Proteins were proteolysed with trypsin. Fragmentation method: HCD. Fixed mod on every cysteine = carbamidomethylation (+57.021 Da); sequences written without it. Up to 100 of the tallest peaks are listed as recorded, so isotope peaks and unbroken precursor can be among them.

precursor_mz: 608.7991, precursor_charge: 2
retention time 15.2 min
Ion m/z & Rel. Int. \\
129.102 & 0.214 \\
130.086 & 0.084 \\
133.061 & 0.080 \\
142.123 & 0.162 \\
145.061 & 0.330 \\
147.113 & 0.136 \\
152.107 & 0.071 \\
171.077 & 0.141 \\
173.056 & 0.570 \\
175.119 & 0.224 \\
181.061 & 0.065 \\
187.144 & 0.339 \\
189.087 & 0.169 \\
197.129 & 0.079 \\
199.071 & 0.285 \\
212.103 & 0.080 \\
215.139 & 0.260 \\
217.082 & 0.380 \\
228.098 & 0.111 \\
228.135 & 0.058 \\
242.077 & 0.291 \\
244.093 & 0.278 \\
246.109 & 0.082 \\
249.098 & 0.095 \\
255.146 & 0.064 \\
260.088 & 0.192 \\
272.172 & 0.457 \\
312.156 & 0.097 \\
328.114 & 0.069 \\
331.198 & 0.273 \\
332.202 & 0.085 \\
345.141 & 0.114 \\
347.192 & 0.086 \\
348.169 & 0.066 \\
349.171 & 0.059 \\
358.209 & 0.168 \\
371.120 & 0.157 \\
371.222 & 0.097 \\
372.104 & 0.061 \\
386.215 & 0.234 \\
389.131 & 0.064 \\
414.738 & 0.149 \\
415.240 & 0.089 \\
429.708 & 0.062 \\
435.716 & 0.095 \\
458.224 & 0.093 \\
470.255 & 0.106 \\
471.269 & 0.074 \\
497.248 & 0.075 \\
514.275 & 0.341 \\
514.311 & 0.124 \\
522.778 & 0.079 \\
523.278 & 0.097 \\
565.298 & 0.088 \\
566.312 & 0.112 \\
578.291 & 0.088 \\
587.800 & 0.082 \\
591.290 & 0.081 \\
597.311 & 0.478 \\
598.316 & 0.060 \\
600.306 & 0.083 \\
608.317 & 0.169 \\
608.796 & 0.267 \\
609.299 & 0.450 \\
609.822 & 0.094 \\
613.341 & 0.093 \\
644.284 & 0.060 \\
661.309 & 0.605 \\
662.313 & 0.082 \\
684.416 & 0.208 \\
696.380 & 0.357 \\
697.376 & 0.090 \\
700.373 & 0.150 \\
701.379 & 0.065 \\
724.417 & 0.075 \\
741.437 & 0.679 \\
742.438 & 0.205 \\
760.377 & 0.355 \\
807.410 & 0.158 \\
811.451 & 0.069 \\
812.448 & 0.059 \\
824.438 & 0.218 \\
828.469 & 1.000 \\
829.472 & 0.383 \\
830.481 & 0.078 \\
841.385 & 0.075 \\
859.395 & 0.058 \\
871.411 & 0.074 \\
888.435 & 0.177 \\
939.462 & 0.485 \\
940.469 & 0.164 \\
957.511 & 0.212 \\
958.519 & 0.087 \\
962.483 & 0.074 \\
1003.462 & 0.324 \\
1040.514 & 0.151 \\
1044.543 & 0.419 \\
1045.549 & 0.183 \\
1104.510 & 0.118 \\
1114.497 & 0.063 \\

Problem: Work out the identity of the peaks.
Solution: 147.113 y1 +K, 358.209 y3 +PN, 514.311 y4 +R, 684.416 y6 +GL, 741.437 y7 +G, 371.222 y7 2+, 828.469 y8 +S, 414.738 y8 2+, 957.511 y9 +E, 1044.543 y10 +S, 522.778 y10 2+, 173.056 b1 +(+43.01)-E, 260.088 b2 +S, 389.131 b3 +E, 859.395 b8, 129.102 y1-H2O, 130.086 y1-NH3, 724.417 y7-NH3, 470.255 y9-H2O 2+, 242.077 b2-H2O, 371.120 b3-H2O, 841.385 b8-H2O, 145.061 a1, 608.796 prec 2+, 228.135 int GGL, 415.240 y8 2+ M+1, 523.278 y10 2+ M+1, 742.438 y7 M+1, 829.472 y8 M+1, 830.481 y8 M+2, 958.519 y9 M+1, 1045.549 y10 M+1

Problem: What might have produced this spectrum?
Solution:
- (+43.01)-ESESGGLRPNK 99%

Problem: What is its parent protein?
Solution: Mediator of RNA polymerase II transcription subunit 8 (MED8, Q96G25), residues 160 to 170.